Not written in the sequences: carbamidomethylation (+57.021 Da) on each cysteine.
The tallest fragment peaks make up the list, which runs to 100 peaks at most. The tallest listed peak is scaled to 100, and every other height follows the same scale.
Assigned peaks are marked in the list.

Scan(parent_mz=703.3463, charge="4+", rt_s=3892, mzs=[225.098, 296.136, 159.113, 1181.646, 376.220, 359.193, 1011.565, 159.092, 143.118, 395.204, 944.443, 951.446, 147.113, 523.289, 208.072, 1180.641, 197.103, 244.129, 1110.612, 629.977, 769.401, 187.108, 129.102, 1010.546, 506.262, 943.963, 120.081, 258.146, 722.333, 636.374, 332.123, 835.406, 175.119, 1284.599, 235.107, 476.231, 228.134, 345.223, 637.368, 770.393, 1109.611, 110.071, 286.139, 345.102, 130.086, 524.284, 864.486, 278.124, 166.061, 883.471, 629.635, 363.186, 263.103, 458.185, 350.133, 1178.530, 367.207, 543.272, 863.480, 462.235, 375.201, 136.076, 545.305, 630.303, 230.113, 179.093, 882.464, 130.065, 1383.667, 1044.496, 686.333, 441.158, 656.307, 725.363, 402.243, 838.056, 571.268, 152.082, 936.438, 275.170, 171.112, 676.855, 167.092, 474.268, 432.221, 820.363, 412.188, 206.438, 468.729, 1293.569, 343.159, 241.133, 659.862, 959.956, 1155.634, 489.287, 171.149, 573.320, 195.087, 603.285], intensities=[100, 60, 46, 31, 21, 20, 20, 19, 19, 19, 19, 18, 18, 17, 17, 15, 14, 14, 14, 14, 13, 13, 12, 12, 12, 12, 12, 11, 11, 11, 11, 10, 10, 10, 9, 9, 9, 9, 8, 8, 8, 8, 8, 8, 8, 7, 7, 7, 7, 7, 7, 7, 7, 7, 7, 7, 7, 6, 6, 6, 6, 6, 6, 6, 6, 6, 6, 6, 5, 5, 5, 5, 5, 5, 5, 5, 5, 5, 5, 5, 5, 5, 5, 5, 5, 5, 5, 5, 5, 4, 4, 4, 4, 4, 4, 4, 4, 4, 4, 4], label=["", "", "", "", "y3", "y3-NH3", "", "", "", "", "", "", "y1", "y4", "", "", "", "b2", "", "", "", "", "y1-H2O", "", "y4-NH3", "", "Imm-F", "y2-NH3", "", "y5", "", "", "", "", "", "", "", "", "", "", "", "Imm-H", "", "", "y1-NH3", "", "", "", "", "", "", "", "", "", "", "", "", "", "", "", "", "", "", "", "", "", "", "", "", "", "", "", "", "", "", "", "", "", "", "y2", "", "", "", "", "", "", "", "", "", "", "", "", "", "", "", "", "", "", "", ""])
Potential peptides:
#1 [Carbamyl]-TVAATNMNETSSRSHAVFNIIFTQK - 0.90
Elemental formula: C120H192N36O40S; Error: -9.1 ppm; Intensity explained: 16%; Bond coverage: 6 of 24; Species: Homo sapiens; Order not fixed by the main ion series: T1-V2, A3-I20

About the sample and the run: The sample originates from Homo sapiens. The sample: clinical group: histologically normal; time: adult; material: retina; extract: SDS-PAGE gel protein fractionation; method: gel fractionation, LTQ Orbitrap Elite; fraction: 06. The digesting enzyme was trypsin. Which fragmentation method? HCD.